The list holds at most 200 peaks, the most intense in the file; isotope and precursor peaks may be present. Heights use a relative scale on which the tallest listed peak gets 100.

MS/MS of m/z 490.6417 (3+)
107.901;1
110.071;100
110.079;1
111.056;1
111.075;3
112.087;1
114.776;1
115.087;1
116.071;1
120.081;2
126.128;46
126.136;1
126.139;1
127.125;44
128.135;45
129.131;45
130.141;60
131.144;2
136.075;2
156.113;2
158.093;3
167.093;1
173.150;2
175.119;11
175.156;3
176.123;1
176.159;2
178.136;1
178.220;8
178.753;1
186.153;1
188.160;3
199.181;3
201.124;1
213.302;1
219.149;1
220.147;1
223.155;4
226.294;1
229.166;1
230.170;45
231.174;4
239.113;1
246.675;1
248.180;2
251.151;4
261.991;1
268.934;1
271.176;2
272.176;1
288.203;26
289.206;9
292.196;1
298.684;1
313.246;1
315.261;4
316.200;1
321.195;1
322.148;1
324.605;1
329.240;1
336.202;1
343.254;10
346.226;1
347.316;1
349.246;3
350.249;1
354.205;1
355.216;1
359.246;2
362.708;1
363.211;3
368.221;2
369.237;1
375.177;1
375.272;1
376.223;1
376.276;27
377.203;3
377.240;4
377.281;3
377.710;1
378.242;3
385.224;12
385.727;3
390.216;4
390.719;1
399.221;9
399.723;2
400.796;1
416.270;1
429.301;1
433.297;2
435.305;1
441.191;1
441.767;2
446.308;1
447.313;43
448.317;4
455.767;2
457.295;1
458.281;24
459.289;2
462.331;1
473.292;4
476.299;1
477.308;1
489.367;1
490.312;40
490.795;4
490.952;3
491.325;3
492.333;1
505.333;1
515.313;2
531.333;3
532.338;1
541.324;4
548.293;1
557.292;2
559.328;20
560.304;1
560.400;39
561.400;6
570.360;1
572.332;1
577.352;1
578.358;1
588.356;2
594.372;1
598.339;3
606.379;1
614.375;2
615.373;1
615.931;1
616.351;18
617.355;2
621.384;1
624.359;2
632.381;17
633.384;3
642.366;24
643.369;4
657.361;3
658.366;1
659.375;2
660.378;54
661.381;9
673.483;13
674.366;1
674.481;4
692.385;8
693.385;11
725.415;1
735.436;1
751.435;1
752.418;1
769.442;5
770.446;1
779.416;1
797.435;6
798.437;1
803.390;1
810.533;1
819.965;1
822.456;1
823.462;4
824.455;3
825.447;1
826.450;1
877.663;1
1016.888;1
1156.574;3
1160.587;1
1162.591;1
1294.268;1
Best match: (tmt)-LDTTHLLAK(tmt)
Posterior probability: 0.99
PTMs: a TMT 6/10/11-plex tag on the N-terminus and a TMT 6/10/11-plex tag on K9; Precursor mass error: +0.9 ppm; Matched intensity: 70%; Bond coverage: 8 of 8; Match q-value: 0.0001; Species: Mus musculus; Neutral mass: 1468.903 Da; Order not fixed by the main ion series: none
What each peak is: 110.071 -> Imm-H; 111.075 -> Imm-H iso1; 126.128 -> reporter; 126.136 -> reporter; 127.125 -> reporter; 128.135 -> reporter; 129.131 -> reporter; 130.141 -> reporter; 131.144 -> reporter; 223.155 -> internal-HL-CO; 230.170 -> tag ion; 231.174 -> tag ion iso1; 239.113 -> internal-TH; 251.151 -> internal-HL; 315.261 -> a1; 343.254 -> b1; 359.246 -> y1-NH3; 376.276 -> y1; 377.281 -> y1 iso1; 390.216 -> b5-H2O++; 390.719 -> b5-H2O++ iso1; 399.221 -> b5++; 399.723 -> b5++ iso1; 429.301 -> y2-H2O; 447.313 -> y2; 448.317 -> y2 iso1; 455.767 -> b6++; 458.281 -> b2; 531.333 -> a3; 532.338 -> a3 iso1; 541.324 -> b3-H2O; 559.328 -> b3; 560.400 -> y3; 561.400 -> y3 iso1; 632.381 -> a4; 633.384 -> a4 iso1; 642.366 -> b4-H2O; 643.369 -> b4-H2O iso1; 660.378 -> b4; 661.381 -> b4 iso1; 673.483 -> y4; 674.481 -> y4 iso1; 769.442 -> a5; 770.446 -> a5 iso1; 797.435 -> b5; 798.437 -> b5 iso1; 810.533 -> y5

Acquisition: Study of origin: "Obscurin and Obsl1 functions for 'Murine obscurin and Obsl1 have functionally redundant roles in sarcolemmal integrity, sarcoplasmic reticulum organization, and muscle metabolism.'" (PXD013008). The origin of the sample is Mus musculus. Sample conditions: run type: fraction series; material: soleus muscle. Proteins were cut into peptides with trypsin. Data were collected with HCD fragmentation on LTQ Orbitrap Elite.